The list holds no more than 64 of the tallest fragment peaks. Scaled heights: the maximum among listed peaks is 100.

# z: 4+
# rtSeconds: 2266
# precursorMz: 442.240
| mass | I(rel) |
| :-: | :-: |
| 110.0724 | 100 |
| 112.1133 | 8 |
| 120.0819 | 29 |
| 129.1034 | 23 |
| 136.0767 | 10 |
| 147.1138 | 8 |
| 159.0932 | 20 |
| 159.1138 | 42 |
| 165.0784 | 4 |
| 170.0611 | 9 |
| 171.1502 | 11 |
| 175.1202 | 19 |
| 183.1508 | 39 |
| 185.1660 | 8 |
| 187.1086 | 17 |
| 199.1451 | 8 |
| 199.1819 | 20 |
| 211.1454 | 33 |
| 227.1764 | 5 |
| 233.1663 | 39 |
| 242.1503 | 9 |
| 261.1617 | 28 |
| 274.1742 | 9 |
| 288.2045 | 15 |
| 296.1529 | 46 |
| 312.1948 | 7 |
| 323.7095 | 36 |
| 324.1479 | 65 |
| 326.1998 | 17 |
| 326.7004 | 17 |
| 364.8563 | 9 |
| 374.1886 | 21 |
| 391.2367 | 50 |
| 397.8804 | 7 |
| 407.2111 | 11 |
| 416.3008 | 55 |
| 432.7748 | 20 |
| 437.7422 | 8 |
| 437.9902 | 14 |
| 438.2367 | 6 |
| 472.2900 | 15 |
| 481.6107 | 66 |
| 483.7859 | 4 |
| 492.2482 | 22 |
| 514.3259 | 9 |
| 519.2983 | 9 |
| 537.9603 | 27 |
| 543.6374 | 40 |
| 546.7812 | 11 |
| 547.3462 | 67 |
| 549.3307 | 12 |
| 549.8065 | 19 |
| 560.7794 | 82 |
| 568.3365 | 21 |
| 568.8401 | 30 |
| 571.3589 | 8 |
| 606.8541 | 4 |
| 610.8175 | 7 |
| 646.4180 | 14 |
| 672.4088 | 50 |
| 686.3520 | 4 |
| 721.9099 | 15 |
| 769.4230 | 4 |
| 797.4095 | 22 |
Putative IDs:
1) HWPTSRFAHVMKLR 0.90
Mods: none
Formula: C81H124N26O17S
Monoisotopic mass: 1764.9358 Da
Bond coverage: 8 of 13
Protein's organism: Homo sapiens
Marked peaks:
110.0724: H immonium
560.7794: b9^2+
547.3462: y4
481.6107: y12^3+
324.1479: b2
416.3008: y3
296.1529: a2
543.6374: y13^3+
323.7095: y5^2+
120.0819: F immonium
492.2482: b8^2+
374.1886: b9^3+
159.0932: W immonium
175.1202: y1
721.9099: y12^2+
288.2045: y2
646.4180: y5
437.9902: precursor-NH3^4+
407.2111: b10^3+
274.1742: y4^2+
437.7422: precursor-H2O^4+
438.2367: precursor-NH3^4+ 13C

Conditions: The sample was prepared from Homo sapiens. Digested with trypsin. Fragmentation was carried out by HCD.